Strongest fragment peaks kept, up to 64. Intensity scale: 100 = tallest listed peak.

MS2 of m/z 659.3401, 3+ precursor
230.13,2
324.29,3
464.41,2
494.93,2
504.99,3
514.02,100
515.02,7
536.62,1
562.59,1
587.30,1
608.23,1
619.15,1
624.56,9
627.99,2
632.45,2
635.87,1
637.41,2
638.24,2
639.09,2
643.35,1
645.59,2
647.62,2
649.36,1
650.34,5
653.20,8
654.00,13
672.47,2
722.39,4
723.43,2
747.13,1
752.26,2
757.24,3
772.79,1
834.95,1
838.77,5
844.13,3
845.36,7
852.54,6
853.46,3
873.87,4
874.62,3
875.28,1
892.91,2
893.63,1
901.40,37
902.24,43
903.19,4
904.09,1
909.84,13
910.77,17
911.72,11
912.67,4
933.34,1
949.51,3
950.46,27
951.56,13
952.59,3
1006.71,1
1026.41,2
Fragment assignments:
- 324.29: y3^2
- 514.02: y6^2
- 757.24: y11^2
- 838.77: y12^2
- 722.39: b5
- 950.46: b7
- 844.13: b11^2
- 901.40: b12^2
- 845.36: y5-H2O
- 723.43: b5 13C
- 951.56: b7 13C
Top candidate: [TMT6plex]-AYGSNIDYSEK[TMT6plex]DR - 0.99
Modifications: a TMT 6/10/11-plex tag on the N-terminus and a TMT 6/10/11-plex tag on K11 | Elemental formula: C80[13C]8H136N20[15N]2O29 | Calculated mass: 1975.0053 Da | Explained intensity: 50% | Protein: Sodium/potassium-transporting ATPase subunit beta (ATP1B1, A0A671UZW6) | Position in protein: 276-288

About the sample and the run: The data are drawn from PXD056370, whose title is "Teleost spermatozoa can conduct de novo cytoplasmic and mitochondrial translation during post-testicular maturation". This sample is of Sparus aurata origin. The proteins had been digested by trypsin. Precursors were fragmented using CID. Fragments were measured at unit resolution, so match them within 0.5 m/z.